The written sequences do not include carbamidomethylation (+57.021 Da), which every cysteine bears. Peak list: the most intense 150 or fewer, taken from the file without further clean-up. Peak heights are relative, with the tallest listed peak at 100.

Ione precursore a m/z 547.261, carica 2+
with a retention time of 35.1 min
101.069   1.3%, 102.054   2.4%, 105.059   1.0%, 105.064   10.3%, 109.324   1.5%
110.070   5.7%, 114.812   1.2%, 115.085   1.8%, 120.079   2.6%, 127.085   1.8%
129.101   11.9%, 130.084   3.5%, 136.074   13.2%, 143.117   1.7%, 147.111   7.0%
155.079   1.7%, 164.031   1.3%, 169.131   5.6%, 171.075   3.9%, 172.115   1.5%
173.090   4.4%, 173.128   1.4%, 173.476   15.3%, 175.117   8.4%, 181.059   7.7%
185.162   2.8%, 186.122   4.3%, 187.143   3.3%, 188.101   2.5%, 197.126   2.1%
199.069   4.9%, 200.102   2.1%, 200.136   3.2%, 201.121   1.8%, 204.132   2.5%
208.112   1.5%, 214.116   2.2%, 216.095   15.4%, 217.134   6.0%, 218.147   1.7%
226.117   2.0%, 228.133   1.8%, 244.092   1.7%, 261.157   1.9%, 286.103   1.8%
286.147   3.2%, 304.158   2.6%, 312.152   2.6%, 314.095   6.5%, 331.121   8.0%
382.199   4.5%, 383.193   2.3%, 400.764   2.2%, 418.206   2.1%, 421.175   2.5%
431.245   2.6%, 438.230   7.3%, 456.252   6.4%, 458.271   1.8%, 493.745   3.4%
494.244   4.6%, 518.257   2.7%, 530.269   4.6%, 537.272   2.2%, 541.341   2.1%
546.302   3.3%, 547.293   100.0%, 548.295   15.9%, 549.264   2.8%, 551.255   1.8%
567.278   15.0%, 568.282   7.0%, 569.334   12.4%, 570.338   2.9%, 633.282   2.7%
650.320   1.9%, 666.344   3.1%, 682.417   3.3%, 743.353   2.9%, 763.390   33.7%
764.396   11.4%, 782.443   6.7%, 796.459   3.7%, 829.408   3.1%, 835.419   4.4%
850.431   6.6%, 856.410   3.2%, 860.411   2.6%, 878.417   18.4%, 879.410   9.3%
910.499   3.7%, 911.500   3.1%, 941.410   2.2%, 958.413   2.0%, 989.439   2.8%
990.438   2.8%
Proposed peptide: SQDPVEGYAK
Probability: 99%
Formula: C47H72N12O18; Calculated mass: 1092.5088 Da; Intensity explained: 32%; Observed mass: 1092.507 Da
What each peak is: 763.390: y7, 878.417: y8, 216.095: b2, 136.074: Y immonium, 129.101: y1-H2O, 764.396: y7 iso1, 331.121: b3, 438.230: y4, 147.111: y1, 314.095: b3-NH3, 199.069: b2-NH3, 382.199: y7(2+), 130.084: y1-NH3, 200.136: y2-H2O, 666.344: y6, 989.439: y9-NH3, 549.264: y5-H2O, 990.438: y9-NH3 iso1, 860.411: y8-H2O, 312.152: internal DPV, 188.101: a2, 102.054: E immonium, 201.121: y2-NH3, 218.147: y2, 101.069: Q immonium

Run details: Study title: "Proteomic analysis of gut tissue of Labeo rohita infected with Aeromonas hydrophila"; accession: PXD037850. The sample was obtained from Labeo rohita. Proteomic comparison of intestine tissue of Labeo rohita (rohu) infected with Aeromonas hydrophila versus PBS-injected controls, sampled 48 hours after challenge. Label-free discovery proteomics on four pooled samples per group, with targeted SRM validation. Experimental condition: material: intestine tissue; treatment: vehicle (PBS injection); time: 48 hours post infection. Digested with trypsin. Fragmentation was carried out by HCD, with Orbitrap Fusion as the instrument.